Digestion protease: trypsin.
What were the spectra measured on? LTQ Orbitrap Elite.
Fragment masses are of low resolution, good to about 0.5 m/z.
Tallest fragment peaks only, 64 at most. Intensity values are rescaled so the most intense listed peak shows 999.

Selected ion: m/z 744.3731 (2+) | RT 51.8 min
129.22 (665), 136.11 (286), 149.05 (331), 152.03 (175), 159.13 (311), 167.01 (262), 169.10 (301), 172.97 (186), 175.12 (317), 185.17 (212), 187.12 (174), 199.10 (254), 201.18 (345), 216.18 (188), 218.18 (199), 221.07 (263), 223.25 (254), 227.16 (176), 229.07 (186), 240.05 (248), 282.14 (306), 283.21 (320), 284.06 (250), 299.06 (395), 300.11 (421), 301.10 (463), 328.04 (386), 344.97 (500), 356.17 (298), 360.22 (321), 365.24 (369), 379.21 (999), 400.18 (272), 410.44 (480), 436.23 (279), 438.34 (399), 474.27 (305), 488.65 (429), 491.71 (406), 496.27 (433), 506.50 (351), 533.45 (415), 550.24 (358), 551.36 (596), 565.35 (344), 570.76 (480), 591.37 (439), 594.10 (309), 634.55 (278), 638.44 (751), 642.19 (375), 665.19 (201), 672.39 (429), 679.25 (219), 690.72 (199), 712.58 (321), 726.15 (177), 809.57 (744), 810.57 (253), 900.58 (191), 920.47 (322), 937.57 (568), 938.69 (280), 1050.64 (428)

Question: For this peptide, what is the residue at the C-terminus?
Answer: Arginine [R].

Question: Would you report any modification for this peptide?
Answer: The answer is no.

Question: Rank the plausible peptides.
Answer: SVNHLQPFADGFR
Conf.: almost certain

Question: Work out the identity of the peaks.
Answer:
ion	m/z
a2	159.13
y1	175.12
b2	187.12
b3-H2O	283.21
b3	301.10
y3	379.21
b4	438.34
b5	551.36
y5	565.35
y6	712.58
y7	809.57
y7 13C	810.57
y8	937.57
y8 13C	938.69
y9	1050.64

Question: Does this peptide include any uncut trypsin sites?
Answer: Missed cleavages: none.

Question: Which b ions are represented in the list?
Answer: b2, b3, b4 and b5.

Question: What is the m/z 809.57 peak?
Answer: Identity of m/z 809.57: y7 - the last 7 residues (PFADGFR), charge 1+.

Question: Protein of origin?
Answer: Catalase-peroxidase (katG, A0A0J9VP69), residues 633 to 645.